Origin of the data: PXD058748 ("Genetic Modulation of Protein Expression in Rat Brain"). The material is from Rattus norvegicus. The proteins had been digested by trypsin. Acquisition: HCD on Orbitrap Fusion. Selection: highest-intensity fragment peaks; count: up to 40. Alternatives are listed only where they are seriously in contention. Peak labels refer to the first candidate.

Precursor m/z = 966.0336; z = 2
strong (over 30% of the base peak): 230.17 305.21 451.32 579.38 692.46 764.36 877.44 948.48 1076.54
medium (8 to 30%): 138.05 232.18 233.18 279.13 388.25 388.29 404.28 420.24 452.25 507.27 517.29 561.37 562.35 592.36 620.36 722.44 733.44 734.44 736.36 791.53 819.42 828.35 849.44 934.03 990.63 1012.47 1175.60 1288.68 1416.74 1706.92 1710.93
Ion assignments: 451.32 (y1 +K(tmtpro)), 579.38 (y2 +Q), 692.46 (y3 +L), 791.53 (y4 +V), 990.63 (y6 +AQ), 452.25 (b1 +(tmtpro)-M(ox)), 828.35 (b4 +ESC(cam)), 1012.47 (b6 +LA), 561.37 (y2-H2O), 562.35 (y2-NH3), 517.29 (b2-CH4SO), 764.36 (b4-CH4SO), 877.44 (b5-CH4SO), 948.48 (b6-CH4SO), 1076.54 (b7-CH4SO), 1175.60 (b8-CH4SO), 1288.68 (b9-CH4SO), 1416.74 (b10-CH4SO), 934.03 (p-CH4SO++), 305.21 (cleaved tag)
Proposed sequence: (tmtpro)-M(ox)ESC(cam)LAQVLQK(tmtpro), 0.99
Mass error: +0.7 ppm
Cleavages seen: 8 of 10
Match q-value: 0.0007